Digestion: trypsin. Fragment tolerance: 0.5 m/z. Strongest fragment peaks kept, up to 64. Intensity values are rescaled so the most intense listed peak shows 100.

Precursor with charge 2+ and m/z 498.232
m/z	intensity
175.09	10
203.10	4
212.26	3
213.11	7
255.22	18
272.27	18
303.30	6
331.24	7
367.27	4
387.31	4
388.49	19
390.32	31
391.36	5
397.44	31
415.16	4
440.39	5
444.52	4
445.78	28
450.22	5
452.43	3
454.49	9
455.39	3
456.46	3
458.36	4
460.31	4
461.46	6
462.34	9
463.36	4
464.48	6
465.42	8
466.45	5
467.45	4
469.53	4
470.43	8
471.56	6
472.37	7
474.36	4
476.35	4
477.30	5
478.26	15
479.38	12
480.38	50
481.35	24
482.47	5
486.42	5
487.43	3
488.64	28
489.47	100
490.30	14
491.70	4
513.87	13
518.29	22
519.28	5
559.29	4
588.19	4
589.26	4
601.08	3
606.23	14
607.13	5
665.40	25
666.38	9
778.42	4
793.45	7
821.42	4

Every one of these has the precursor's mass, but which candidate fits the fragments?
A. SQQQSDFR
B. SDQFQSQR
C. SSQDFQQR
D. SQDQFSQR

Option B. Matches (b and y ions) = 6 for A, 13 for B, 4 for C and 8 for D.

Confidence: 99%
Explained peaks:
489.47 → parent-H2O++
397.44 → y6++
390.32 → y3
445.78 → y7-H2O++
665.40 → y5
518.29 → y4
478.26 → b4
606.23 → b5
175.09 → a2 or y1
666.38 → y5 iso1
331.24 → b3
793.45 → y6
391.36 → y3 iso1
519.28 → y4 iso1
607.13 → b5 iso1
450.22 → a4
588.19 → b5-H2O
821.42 → b7
203.10 → b2
460.31 → b4-H2O